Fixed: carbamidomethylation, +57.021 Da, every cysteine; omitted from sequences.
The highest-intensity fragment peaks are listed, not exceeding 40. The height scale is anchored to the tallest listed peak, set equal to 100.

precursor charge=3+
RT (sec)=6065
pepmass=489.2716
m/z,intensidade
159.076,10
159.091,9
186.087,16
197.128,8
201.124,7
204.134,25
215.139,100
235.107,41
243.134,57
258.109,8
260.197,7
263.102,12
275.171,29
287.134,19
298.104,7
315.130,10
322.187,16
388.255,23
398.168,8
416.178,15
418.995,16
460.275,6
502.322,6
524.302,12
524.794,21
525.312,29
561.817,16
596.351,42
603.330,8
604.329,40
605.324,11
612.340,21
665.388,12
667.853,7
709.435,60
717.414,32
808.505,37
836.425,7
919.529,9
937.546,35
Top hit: LETGQEVLAHIAGK
Probability: 0.99
Other candidates: none
Theoretical neutral mass: 1464.7936 Da
Precursor error: -0.5 ppm
Share of listed intensity explained: 74%
Cleavages seen: 10 of 13
Protein: Translation initiation factor IF-1 (infA, O66488)
Protein positions: 35-48
Taxon: Aquifex aeolicus
Neutral mass: 1464.793 Da
Residues whose order the peaks leave open: L1-E2, G4-Q5, G13-K14
Assigned peaks:
  204.13 y2 +GK
  275.17 y3 +A
  388.26 y4 +I
  525.31 y5 +H
  596.35 y6 +A
  709.44 y7 +L
  808.51 y8 +V
  937.55 y9 +E
  561.82 y11(2+) +GQ
  612.34 y12(2+) +T
  243.13 b2 +LE
  919.53 y9-H2O
  460.28 y9-H2O(2+)
  524.30 y10-H2O(2+)
  524.79 y10-NH3(2+)
  603.33 y12-H2O(2+)
  667.85 y13-H2O(2+)
  215.14 a2
  159.08 internal TG
  186.09 internal GQ
  258.11 internal QE
  287.13 internal TGQ
  315.13 internal GQE
  322.19 internal LAH
  416.18 internal ETGQ

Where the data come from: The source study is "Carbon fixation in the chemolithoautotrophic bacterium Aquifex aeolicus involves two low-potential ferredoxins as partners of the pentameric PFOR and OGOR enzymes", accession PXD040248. The biological material was derived from Aquifex aeolicus. The sample: strain: VF5; material: cells; medium: SME mineral medium with thiosulfate under H2/CO2; time: late exponential phase; extract: total protein extract (5% SDS), S-Trap digestion. For digestion, trypsin was used. These are HCD spectra acquired on Q Exactive.